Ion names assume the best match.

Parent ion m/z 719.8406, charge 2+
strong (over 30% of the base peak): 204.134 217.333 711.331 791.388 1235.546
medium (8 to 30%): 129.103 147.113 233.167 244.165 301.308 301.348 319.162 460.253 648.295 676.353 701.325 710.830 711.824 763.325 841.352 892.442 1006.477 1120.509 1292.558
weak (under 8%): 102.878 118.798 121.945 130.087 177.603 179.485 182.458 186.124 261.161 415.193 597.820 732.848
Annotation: 204.134 y(2); 1235.546 b(10); 711.331 parent-NH3^2+; 791.388 b(6); 129.103 y(1)-H2O; 710.830 parent-H2O^2+; 648.295 y(6); 1120.509 b(9); 1006.477 b(8); 147.113 y(1); 233.167 a(2); 319.162 y(3); 763.325 y(7); 892.442 b(7); 1292.558 b(11); 676.353 b(5); 186.124 y(2)-H2O; 415.193 y(4)-H2O; 261.161 b(2); 130.087 y(1)-NH3
Best candidate: IFRQMDTNNDGK
Probability correct: 0.99
Precursor error: -0.3 ppm
Cleavages seen: 8 of 11
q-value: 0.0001
Stretches of unproven order: I1-F2, R3-M5

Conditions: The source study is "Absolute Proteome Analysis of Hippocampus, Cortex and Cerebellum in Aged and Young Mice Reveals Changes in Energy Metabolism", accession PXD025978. Taxonomy: Mus musculus. Label-free total protein approach proteomics comparing young (1 month) and aged (22 month) mouse brains. Hippocampus, frontal cortex and cerebellum from five animals per age group were analysed to assess age-related changes in energy metabolism and neurotransmission proteins. Digestion enzyme: trypsin. How were the spectra acquired? On Q Exactive HF, using HCD.